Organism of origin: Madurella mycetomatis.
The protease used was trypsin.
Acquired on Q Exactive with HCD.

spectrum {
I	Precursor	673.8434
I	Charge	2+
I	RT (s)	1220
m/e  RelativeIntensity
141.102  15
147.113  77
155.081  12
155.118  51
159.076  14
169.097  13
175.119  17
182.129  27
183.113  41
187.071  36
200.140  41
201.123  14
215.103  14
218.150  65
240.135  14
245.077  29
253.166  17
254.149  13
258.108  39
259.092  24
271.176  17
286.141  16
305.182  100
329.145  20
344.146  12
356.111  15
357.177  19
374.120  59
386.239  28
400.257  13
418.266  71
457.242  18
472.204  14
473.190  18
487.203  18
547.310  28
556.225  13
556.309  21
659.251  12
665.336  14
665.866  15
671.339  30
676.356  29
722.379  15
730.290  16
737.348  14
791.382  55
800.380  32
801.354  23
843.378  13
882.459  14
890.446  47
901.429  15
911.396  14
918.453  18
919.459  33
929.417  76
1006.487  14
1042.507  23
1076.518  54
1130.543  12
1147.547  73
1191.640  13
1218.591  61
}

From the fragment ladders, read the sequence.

The uncharged mass of the precursor at m/z 673.8434 (2+) is 1345.672 Da.

In the y series, reading runs from the C-terminus and begins at water plus a proton (19.018):
y1 147.113: +128.095 = K
y2 218.150: +71.037 = A
y3 305.182: +87.032 = S
y4 418.266: +113.084 = L/I
y5 547.310: +129.044 = E
y6 676.356: +129.046 = E
y7 791.382: +115.026 = D
y8 890.446: +99.064 = V
y? 1076.518: +186.072 = maybe W, or A + D, or E + G; order not shown
y? 1147.547: +71.029 = A
y? 1218.591: +71.044 = A
How far from the last y ion to MH+? 128.09 = K

Reading from the N-terminal end, the b series starts at a proton (1.007):
b2 200.140: +199.133 = maybe A + K; order not shown
b3 271.176: +71.036 = A
b? 457.242: +186.066 = maybe W, or A + D, or E + G; order not shown
b? 556.309: +99.067 = V
b? 671.339: +115.030 = D
b? 800.380: +129.041 = E
b? 929.417: +129.037 = E
b? 1042.507: +113.090 = L/I
Subtract the last b ion from the whole peptide (MH+, less water): 286.16 = a stretch of undetermined residues

Sequence with mass gaps: KAA<gap 186.066>VDEELSAK. Leu and Ile weigh the same, so both are written L.

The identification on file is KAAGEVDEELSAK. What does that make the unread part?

GE accounts for the 186.066 gap (calc. 186.064).
Whole peptide: calculated 1345.673 Da, measured 1345.672.

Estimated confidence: 99%
Assigned peaks: 147.113 (y1), 218.150 (y2), 305.182 (y3), 418.266 (y4), 547.310 (y5), 676.356 (y6), 791.382 (y7), 890.446 (y8), 1076.518 (y10), 1147.547 (y11), 1218.591 (y12), 200.140 (b2), 271.176 (b3), 457.242 (b5), 556.309 (b6), 671.339 (b7), 800.380 (b8), 929.417 (b9), 1042.507 (b10), 201.123 (y2-NH3), 400.257 (y4-H2O), 182.129 (b2-H2O), 183.113 (b2-NH3), 253.166 (b3-H2O), 254.149 (b3-NH3), 901.429 (a9), 665.336 (precursor-NH3++), 159.076 (internal-SA), 187.071 (internal-GE), 215.103 (internal-VD), 245.077 (internal-DE), 258.108 (internal-AGE), 259.092 (internal-EE), 286.141 (internal-GEV), 329.145 (internal-AAGE), 344.146 (internal-EVD), 356.111 (internal-DEE-H2O), 357.177 (internal-AGEV), 374.120 (internal-DEE), 473.190 (internal-EVDE), 487.203 (internal-DEEL)